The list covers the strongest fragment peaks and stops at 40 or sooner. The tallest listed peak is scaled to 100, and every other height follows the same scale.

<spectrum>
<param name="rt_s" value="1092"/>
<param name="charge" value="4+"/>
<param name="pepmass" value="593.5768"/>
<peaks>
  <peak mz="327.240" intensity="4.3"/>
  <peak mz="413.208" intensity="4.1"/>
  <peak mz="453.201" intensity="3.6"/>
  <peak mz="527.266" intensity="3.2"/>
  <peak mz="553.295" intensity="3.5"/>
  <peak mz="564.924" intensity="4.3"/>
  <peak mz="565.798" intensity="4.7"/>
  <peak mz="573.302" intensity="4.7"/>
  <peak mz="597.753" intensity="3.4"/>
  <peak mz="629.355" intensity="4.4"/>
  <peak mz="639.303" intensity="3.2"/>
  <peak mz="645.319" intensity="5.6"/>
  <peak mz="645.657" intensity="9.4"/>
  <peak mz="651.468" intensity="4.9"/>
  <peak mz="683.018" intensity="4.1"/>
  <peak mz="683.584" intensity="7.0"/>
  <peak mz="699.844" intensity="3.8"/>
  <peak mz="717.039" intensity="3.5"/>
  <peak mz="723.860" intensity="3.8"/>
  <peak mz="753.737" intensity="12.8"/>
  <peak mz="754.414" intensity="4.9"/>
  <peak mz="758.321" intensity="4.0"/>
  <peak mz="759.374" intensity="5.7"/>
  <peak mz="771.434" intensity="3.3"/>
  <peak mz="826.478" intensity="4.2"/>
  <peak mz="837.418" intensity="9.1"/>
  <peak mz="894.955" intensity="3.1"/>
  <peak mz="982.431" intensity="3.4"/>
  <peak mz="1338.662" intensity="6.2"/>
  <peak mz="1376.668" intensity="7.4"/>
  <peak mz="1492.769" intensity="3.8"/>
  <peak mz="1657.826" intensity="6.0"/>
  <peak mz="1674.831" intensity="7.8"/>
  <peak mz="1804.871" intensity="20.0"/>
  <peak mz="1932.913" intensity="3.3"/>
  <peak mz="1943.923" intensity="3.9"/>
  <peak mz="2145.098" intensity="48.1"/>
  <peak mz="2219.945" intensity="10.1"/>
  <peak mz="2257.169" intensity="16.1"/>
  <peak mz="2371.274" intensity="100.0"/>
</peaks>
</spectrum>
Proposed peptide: ILVIKMGVAAHKKSHEESHKE (0.90)
PTMs: none; Calculated mass: 2370.2842 Da; Precursor mass error: -2.6 ppm; Matched intensity: 55%; Backbone bonds with an ion: 9 of 20; Order not fixed by the main ion series: V3-I4, G7-V8, A10-K13, S14-H15, E16-S18, H19-E21
Peak identities: y3 = 413.208, y12++ = 723.860, y6 = 758.321, y13++ = 759.374, y15++ = 837.418, y8 = 982.431, y16 = 1804.871, y17 = 1932.913, y19 = 2145.098, parent = 2371.274

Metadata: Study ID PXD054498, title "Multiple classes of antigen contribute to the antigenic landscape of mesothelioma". organism=Homo sapiens. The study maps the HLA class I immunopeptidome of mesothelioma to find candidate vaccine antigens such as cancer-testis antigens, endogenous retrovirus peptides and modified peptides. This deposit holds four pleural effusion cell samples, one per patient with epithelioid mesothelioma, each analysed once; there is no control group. Conditions of this sample: material: pleural effusion cells; clinical group: epithelioid malignant pleural mesothelioma; extract: HLA class I peptides (W6/32 immunoprecipitation). The peptides were analyzed without enzymatic digestion. For these measurements the instrument was Bruker Daltonics timsTOF series.